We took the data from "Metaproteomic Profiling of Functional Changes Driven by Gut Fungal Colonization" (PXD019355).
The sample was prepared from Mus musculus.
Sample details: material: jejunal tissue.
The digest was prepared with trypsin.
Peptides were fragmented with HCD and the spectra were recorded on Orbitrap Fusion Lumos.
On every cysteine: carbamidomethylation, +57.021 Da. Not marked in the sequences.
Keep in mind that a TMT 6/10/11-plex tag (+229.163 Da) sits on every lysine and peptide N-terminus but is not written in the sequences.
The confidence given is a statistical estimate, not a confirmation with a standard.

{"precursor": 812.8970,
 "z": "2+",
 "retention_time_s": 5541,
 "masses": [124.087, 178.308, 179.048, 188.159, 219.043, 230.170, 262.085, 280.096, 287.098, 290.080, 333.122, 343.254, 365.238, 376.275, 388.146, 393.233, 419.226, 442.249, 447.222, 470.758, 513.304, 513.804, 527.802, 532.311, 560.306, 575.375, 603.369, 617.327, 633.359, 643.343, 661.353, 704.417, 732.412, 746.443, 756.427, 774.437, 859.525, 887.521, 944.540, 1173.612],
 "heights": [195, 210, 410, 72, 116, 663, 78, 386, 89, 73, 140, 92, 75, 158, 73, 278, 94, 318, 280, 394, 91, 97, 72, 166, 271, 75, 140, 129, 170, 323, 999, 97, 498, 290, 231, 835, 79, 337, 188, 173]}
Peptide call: GCITIIGGGDTATC - 99%
Modified residues: only the fixed ones
Mass error: -0.3 ppm
Matched intensity: 66%
Bond coverage: 9 of 13
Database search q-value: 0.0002
Peptide ends: one end was not made by the enzyme
Assigned peaks: 179.048 y1 | 230.170 intact tag | 262.085 y2-H2O | 280.096 y2 | 287.098 int GGGD | 333.122 y3-H2O | 419.226 a2 | 447.222 b2 | 532.311 a3 | 560.306 b3 | 633.359 a4 | 643.343 b4-H2O | 661.353 b4 | 746.443 a5 | 756.427 b5-H2O | 774.437 b5 | 859.525 a6 | 887.521 b6 | 944.540 b7 | 1173.612 b10